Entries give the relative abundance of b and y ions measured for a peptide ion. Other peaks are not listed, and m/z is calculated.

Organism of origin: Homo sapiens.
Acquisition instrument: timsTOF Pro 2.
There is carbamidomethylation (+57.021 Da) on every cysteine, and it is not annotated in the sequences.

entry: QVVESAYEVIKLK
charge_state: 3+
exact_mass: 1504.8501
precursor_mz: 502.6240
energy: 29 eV
mz: [388.292, 446.779, 482.297, 501.376, 525.813, 590.335, 600.444, 614.314, 729.487, 777.378, 892.550, 906.420, 963.587, 1050.619]
i: [74, 44, 71, 57, 63, 66, 38, 54, 79, 100, 41, 36, 35, 34]
assignment: ["y_3", "y_7 2+", "y_8 2+", "y_4", "y_9 2+", "y_10 2+", "y_5", "b_6", "y_6", "b_7", "y_7", "b_8", "y_8", "y_9"]

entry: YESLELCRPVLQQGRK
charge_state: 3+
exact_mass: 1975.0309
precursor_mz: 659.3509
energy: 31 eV
mz: [293.113, 308.680, 360.235, 380.145, 463.283, 488.294, 526.247, 541.333, 616.353, 621.348, 622.272, 624.308, 677.890, 729.437, 742.412, 798.954, 842.470, 906.991, 925.558, 1051.488, 1247.609]
i: [29, 19, 34, 17, 38, 22, 27, 39, 16, 31, 27, 32, 31, 23, 81, 36, 100, 19, 8, 3, 16]
assignment: ["b_2", "y_5 2+", "y_3", "b_3", "y_8 2+", "y_4", "b_8 2+", "y_9 2+", "y_5", "y_10 2+", "b_5", "b_10 2+", "y_11 2+", "y_6", "y_12 2+", "y_13 2+", "y_14 2+", "y_15 2+", "y_8", "b_8", "b_10"]

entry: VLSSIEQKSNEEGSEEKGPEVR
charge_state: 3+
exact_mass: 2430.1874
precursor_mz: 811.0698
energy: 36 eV
mz: [343.203, 387.224, 500.283, 500.308, 544.273, 557.304, 608.314, 672.836, 685.399, 730.337, 837.900, 901.929, 937.953, 966.451, 1022.993, 1030.516, 1079.511, 1087.538, 1110.025, 1674.793]
i: [78, 27, 81, 38, 62, 18, 88, 18, 75, 48, 47, 71, 48, 100, 68, 73, 52, 8, 52, 38]
assignment: ["y_6 2+", "b_4", "y_4", "b_5", "y_10 2+", "y_5", "b_11 2+", "b_12 2+", "y_6", "y_13 2+", "y_15 2+", "y_16 2+", "b_17 2+", "y_17 2+", "y_18 2+", "y_9", "b_20 2+", "y_10", "y_20 2+", "y_15"]

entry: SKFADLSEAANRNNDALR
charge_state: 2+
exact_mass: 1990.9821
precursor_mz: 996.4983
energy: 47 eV
mz: [359.240, 474.267, 662.351, 878.425, 1020.500, 1633.756]
i: [35, 48, 100, 59, 87, 78]
assignment: ["y_3", "y_4", "b_6", "b_8", "b_10", "b_15"]

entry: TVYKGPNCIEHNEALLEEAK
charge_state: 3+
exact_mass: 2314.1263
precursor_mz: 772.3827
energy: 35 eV
mz: [364.187, 492.282, 549.303, 577.296, 589.319, 650.311, 771.854, 773.440, 807.372, 883.923, 912.433, 920.457, 976.481, 984.978, 1016.526, 1058.012, 1162.556, 1282.627]
i: [92, 26, 71, 79, 42, 87, 97, 13, 66, 91, 93, 10, 100, 64, 40, 96, 51, 67]
assignment: ["b_3", "b_4", "b_5", "y_10 2+", "y_5", "b_11 2+", "b_13 2+", "y_7", "b_14 2+", "y_15 2+", "y_16 2+", "b_16 2+", "y_17 2+", "b_17 2+", "y_9", "y_18 2+", "b_10", "y_11"]

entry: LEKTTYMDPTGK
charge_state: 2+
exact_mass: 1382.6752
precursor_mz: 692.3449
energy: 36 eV
mz: [402.235, 472.277, 811.365, 912.413, 1141.556]
i: [100, 54, 49, 29, 7]
assignment: ["y_4", "b_4", "y_7", "y_8", "y_10"]

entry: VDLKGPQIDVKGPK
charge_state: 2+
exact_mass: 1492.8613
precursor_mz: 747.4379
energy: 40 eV
mz: [244.166, 301.187, 429.282, 456.282, 513.303, 528.350, 738.414, 756.461, 851.499, 966.525, 981.573, 1038.594, 1065.594, 1166.689, 1193.689, 1250.710, 1279.773]
i: [24, 33, 71, 37, 9, 88, 67, 57, 70, 51, 100, 71, 9, 49, 62, 86, 46]
assignment: ["y_2", "y_3", "y_4", "b_4", "b_5", "y_5", "b_7", "y_7", "b_8", "b_9", "y_9", "y_10", "b_10", "y_11", "b_11", "b_12", "y_12"]

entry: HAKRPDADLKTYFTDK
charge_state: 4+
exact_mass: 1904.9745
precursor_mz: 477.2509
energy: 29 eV
mz: [255.632, 262.140, 353.193, 363.187, 446.225, 451.735, 502.767, 510.256, 590.352, 601.309, 617.339, 673.319, 705.379, 774.367, 891.443, 1004.527]
i: [6, 64, 64, 71, 96, 52, 100, 32, 50, 43, 68, 13, 64, 35, 37, 24]
assignment: ["y_4 2+", "y_2", "b_6 2+", "y_3", "b_8 2+", "y_7 2+", "b_9 2+", "y_4", "b_5", "y_10 2+", "b_11 2+", "y_5", "b_6", "y_6", "b_8", "b_9"]

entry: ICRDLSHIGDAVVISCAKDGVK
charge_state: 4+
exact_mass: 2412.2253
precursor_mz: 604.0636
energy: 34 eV
mz: [303.203, 418.230, 430.223, 432.716, 441.716, 489.258, 498.258, 526.769, 545.250, 546.325, 584.282, 617.362, 619.801, 658.334, 669.335, 709.869, 718.869, 745.366, 766.411, 775.411, 777.392, 818.927, 864.424, 878.457, 882.425, 977.508, 1076.577, 1175.645, 1418.731, 1436.731]
i: [40, 53, 13, 44, 34, 45, 36, 40, 27, 36, 47, 28, 100, 31, 86, 26, 46, 39, 35, 22, 28, 76, 48, 20, 41, 38, 31, 24, 4, 6]
assignment: ["y_3", "y_4", "b_3", "y_8 2+", "b_7 2+", "y_9 2+", "b_8 2+", "b_9 2+", "b_4", "y_5", "b_10 2+", "y_6", "b_11 2+", "b_5", "b_12 2+", "y_14 2+", "b_13 2+", "b_6", "y_15 2+", "b_14 2+", "y_7", "b_15 2+", "y_8", "y_17 2+", "b_7", "y_9", "y_10", "y_11", "y_14", "b_13"]

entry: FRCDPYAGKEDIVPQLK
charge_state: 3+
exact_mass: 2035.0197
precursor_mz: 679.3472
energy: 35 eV
mz: [338.647, 388.255, 420.179, 464.207, 485.308, 535.316, 563.827, 579.234, 584.377, 612.777, 670.290, 676.287, 697.461, 726.832, 729.404, 776.367, 812.488, 839.350, 888.922, 910.388, 941.530, 945.464, 967.409, 1095.504, 1126.647, 1197.684, 1224.547, 1360.747]
i: [51, 19, 5, 29, 100, 54, 37, 56, 35, 87, 42, 46, 54, 70, 61, 47, 25, 53, 26, 60, 28, 46, 38, 21, 24, 26, 5, 19]
assignment: ["b_5 2+", "y_3", "b_6 2+", "b_3", "y_4", "y_9 2+", "y_10 2+", "b_4", "y_5", "b_10 2+", "b_11 2+", "b_5", "y_6", "b_12 2+", "y_13 2+", "b_13 2+", "y_7", "b_6", "b_15 2+", "b_7", "y_8", "b_16 2+", "b_8", "b_9", "y_10", "y_11", "b_10", "y_12"]